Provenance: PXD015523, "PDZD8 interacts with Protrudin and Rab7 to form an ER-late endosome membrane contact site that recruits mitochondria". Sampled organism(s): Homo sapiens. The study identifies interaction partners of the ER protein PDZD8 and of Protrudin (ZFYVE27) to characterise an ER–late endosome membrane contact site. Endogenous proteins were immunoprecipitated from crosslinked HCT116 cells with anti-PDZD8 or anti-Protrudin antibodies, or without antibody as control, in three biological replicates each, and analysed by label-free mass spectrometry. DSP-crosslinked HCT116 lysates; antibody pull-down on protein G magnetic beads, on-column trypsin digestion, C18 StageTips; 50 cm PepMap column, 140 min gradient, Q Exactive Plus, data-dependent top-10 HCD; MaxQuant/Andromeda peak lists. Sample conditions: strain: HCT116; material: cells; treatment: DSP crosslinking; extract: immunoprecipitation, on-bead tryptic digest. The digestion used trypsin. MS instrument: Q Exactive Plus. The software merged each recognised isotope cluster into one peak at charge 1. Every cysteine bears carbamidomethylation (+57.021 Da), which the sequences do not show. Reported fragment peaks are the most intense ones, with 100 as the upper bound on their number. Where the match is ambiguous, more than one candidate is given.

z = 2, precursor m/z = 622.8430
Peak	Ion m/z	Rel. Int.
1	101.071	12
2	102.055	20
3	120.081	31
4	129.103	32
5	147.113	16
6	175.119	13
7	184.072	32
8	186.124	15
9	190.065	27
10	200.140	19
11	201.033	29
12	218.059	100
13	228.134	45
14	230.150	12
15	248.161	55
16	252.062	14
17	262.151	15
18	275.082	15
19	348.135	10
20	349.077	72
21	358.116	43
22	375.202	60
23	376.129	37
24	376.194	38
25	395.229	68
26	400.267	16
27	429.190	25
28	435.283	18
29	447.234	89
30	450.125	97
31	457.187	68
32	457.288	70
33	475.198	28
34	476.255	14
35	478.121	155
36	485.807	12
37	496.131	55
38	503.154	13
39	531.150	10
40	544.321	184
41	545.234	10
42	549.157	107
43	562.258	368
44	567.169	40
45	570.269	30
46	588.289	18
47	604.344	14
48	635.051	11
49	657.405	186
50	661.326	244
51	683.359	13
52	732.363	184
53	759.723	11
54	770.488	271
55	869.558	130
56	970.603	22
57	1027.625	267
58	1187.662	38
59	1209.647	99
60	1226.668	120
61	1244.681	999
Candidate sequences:
* GCGTVLLSGPRK, probability 0.99
Mods: only the fixed ones; Calculated monoisotopic mass: 1243.6707 Da; Organism: Homo sapiens; Precursor neutral mass: 1243.671 Da
Peaks accounted for: 129.103 = y1-H2O | 147.113 = y1 | 190.065 = a2 | 218.059 = b2 | 275.082 = b3 | 348.135 = a4 | 358.116 = b4-H2O | 376.129 = b4 | 400.267 = y3 | 435.283 = y8(2+) | 457.187 = b5-H2O | 457.288 = y4 | 475.198 = b5 | 485.807 = y9(2+) | 544.321 = y5 | 570.269 = b6-H2O | 588.289 = b6 | 657.405 = y6 | 683.359 = b7-H2O | 770.488 = y7 | 869.558 = y8 | 970.603 = y9 | 1027.625 = y10 | 1187.662 = y11 | 1244.681 = precursor